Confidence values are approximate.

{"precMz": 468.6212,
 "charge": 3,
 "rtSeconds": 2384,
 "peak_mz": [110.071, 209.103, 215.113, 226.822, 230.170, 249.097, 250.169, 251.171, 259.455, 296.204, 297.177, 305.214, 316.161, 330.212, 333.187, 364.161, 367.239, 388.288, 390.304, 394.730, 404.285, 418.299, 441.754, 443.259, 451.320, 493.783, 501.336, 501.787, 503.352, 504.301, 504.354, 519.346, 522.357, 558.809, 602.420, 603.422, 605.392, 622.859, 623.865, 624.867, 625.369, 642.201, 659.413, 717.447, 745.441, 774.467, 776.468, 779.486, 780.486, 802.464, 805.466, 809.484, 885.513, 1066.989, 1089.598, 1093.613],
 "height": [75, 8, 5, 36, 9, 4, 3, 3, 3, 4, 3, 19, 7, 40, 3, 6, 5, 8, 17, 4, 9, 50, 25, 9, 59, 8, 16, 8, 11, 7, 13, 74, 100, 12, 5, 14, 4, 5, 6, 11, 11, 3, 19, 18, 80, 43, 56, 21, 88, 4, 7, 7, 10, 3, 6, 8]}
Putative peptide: (+304.21)-ITPEHAK(+304.21)
Probability: 99%
Mods: a TMTpro tag on the N-terminus and a TMTpro tag on K7; Calculated mass: 1402.8429 Da; Precursor mass error: -0.8 ppm; Bonds covered: 6 of 6; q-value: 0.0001; Measured neutral mass: 1402.842 Da; Order not fixed by the main ion series: none
Fragment ions:
451.320  y1+
522.357  y2+
659.413  y3+
330.212  y3++
394.730  y4++
885.513  y5+
443.259  y5++
493.783  y6++
418.299  b1+
519.346  b2+
745.441  b4+
441.754  b5++
501.336  b2-H2O+
390.304  a1+
717.447  a4+
209.103  HA internal
364.161  PEH internal
110.071  immonium H
305.214  intact tag

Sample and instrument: Digestion: trypsin. Data acquired on Orbitrap Fusion Lumos.